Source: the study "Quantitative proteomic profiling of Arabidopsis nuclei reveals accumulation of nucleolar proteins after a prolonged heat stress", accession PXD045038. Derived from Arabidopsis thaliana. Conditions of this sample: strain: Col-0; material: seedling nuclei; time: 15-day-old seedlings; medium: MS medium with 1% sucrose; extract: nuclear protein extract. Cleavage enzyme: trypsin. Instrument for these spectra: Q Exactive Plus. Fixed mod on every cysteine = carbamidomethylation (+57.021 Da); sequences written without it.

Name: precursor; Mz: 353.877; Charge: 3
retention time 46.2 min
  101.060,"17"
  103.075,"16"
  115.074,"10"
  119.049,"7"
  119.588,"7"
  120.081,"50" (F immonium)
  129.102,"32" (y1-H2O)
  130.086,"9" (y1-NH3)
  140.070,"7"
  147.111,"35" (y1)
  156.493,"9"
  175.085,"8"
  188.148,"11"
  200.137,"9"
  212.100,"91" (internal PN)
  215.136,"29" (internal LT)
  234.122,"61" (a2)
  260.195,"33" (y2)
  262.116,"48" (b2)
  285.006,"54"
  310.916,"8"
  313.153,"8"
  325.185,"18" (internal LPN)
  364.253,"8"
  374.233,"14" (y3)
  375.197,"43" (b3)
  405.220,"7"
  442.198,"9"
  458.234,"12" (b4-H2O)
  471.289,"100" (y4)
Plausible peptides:
1. NFLTLPNIK (confidence 99%)
Elemental formula: C50H82N12O13
Explained intensity: 75%
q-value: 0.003
Precursor neutral mass: 1058.609 Da
Stretches of unproven order: N1-F2, T4-L5